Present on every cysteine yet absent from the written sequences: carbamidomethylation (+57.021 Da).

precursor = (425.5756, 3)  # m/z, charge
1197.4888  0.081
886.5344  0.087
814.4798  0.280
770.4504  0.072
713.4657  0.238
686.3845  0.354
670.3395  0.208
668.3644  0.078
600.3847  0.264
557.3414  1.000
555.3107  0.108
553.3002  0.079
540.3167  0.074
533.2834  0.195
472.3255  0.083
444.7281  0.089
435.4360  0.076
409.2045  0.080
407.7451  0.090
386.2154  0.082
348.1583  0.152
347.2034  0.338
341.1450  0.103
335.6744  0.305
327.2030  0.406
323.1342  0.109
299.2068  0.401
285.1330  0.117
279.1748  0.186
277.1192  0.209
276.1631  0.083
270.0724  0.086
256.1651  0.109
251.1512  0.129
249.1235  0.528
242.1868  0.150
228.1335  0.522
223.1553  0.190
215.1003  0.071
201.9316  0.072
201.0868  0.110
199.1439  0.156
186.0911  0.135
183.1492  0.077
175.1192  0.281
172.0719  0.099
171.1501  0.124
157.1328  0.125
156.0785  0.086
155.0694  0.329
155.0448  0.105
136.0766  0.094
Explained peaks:
175.1192	y1
249.1235	a2
277.1192	b2
279.1748	y5(2+)
347.2034	y3
348.1583	b3
407.7451	y7(2+)
540.3167	y5-NH3
557.3414	y5
686.3845	y6
814.4798	y7
Possible peptides:
1. FEALKEPLATR: 99%
Modifications: none
Elemental formula: C58H95N15O17
Theoretical neutral mass: 1273.7030 Da
Mass error: +1.5 ppm
Matched intensity: 36%
Backbone bonds with an ion: 7 of 10
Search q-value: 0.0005
Precursor neutral mass: 1273.705 Da
Stretches of unproven order: F1-E2, P7-L8, A9-T10

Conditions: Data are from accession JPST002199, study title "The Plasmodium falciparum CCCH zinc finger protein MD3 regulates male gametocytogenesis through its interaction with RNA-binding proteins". The sample: organism: Plasmodium falciparum. The digest was prepared with trypsin. Fragment ions were generated by HCD.